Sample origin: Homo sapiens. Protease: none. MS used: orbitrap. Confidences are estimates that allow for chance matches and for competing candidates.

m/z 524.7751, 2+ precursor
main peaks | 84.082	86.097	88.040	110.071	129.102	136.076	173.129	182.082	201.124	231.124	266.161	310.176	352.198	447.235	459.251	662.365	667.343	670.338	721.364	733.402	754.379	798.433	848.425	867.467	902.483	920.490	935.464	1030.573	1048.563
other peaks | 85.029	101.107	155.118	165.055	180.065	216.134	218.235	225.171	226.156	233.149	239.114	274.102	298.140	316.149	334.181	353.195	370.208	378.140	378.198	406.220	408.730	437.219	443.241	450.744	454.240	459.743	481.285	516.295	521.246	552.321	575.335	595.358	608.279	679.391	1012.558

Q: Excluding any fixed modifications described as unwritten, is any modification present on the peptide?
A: No.

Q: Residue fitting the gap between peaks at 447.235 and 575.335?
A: Gap 128.100: lysine (K), residue mass 128.095.

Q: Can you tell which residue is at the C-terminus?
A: Tyrosine, Y.

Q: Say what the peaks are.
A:
182.082 y1 +Y
310.176 y2 +K
447.235 y3 +H
575.335 y4 +K
662.365 y5 +S
733.402 y6 +A
848.425 y7 +D
935.464 y8 +S
201.124 b2 +LS
316.149 b3 +D
867.467 b8
298.140 b3-H2O
721.364 b7-H2O
173.129 a2
216.134 internal-SK
266.161 internal-KH
274.102 internal-SDA
353.195 internal-SKH
84.082 immonium K-NH3
86.097 immonium L/I
88.040 immonium D
101.107 immonium K
110.071 immonium H
136.076 immonium Y

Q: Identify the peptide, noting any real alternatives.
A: LSDASKHKY
Confidence in the match: secure
Not ruled out: n/a

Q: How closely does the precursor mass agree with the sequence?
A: Calculated m/z 524.7747 implies an error of +0.7 ppm.

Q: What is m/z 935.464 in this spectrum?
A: m/z 935.464 represents y8, namely the last 8 residues (SDASKHKY), charge 1+.